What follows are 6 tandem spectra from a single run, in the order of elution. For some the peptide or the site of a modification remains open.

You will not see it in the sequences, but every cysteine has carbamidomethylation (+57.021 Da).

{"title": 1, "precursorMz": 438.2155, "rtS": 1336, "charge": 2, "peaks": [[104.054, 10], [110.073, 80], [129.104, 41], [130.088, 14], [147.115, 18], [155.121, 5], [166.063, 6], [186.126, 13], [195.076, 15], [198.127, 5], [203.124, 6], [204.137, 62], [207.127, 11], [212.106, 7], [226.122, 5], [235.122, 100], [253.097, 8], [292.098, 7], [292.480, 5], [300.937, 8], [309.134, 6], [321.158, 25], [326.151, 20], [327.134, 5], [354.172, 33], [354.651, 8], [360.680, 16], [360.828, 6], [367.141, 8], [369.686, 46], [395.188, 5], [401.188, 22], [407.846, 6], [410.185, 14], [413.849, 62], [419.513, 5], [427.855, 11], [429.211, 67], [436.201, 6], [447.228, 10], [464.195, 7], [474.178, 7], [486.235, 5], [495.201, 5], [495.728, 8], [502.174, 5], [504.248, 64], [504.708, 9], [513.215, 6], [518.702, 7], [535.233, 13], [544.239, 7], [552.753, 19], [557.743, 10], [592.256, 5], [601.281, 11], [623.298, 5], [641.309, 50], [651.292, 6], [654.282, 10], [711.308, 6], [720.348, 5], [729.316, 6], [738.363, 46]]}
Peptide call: no peptide assigned

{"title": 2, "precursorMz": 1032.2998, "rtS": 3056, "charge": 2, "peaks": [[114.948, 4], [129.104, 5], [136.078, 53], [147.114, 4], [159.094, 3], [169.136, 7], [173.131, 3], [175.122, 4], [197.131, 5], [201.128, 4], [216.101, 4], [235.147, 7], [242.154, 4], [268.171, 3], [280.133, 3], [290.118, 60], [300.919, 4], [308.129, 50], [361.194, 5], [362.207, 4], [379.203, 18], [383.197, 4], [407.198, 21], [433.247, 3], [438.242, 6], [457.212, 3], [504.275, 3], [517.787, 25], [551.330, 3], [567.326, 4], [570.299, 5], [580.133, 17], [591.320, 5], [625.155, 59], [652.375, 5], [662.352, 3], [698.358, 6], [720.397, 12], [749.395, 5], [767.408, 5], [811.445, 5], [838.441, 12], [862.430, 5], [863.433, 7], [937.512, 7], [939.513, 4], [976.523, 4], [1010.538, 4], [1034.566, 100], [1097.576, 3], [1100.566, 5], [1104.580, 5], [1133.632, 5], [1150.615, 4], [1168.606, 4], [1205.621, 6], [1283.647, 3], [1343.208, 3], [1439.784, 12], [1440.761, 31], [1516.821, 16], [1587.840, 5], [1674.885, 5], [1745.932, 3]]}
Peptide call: not identified

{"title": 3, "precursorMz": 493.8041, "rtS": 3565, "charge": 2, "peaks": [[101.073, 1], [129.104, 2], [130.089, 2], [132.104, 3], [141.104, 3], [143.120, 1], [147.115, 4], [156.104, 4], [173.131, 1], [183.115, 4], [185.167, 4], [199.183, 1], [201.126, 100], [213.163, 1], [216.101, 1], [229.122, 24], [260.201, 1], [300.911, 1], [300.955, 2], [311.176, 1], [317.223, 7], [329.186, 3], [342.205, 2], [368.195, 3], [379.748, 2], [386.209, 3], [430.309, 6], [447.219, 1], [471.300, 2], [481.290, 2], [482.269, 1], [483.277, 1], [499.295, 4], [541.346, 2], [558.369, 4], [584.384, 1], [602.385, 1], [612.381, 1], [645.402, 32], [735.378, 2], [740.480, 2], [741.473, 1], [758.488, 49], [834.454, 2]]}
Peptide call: no confident match

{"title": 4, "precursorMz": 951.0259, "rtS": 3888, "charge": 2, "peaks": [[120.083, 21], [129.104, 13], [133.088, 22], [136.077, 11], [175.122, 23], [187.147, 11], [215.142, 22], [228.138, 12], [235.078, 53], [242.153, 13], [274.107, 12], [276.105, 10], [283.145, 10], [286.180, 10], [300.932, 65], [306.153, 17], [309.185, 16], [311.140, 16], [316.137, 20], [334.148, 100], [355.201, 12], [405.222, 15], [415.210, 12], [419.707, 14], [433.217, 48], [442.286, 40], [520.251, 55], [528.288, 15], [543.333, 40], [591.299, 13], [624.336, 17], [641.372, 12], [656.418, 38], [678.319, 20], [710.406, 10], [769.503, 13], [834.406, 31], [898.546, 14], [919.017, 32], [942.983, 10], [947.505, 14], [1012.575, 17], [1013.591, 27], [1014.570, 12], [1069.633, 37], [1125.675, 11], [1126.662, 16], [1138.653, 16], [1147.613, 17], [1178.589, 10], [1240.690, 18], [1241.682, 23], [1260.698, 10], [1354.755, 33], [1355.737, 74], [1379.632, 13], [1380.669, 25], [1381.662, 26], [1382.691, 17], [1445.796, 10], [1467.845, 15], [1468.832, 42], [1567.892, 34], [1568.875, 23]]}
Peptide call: no peptide assigned

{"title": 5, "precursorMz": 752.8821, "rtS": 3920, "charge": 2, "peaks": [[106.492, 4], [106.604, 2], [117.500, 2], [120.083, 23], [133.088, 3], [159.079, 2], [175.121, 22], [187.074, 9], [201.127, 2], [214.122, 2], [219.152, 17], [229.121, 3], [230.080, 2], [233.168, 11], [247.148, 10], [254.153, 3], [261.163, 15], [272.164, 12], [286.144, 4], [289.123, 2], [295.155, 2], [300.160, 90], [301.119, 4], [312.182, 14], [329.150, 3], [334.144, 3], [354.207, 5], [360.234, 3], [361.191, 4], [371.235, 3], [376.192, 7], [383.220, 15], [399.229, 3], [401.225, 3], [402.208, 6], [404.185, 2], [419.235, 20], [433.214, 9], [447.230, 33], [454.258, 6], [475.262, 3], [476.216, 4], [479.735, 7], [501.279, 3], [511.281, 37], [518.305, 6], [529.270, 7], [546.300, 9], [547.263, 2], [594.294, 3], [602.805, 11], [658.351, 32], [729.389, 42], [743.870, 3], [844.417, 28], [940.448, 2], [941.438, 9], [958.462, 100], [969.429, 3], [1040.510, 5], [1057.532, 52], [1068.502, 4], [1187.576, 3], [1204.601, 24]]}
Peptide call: not identified

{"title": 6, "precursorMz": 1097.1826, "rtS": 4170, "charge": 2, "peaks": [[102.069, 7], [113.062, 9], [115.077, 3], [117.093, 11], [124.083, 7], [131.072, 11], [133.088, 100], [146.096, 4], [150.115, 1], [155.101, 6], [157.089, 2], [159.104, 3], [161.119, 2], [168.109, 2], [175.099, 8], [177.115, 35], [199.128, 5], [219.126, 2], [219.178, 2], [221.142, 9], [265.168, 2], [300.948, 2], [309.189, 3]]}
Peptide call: unassigned

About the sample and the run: Five meat-spoiling bacteria (Brochothrix thermosphacta and four lactic acid bacteria of the genera Carnobacterium and Leuconostoc) were grown in a meat simulation medium under constant aeration with air, 100% N2, 30% CO2/70% O2 or 30% CO2/70% N2. The study asks how oxygen and carbon dioxide reshape each species' proteome, using label-free quantitative proteomics of exponential-phase cells from triplicate cultures. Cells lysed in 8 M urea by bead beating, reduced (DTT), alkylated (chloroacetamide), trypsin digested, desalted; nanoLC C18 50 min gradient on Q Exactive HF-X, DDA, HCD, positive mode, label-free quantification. The peptides result from digestion with trypsin. Acquisition: HCD on Q Exactive HF-X.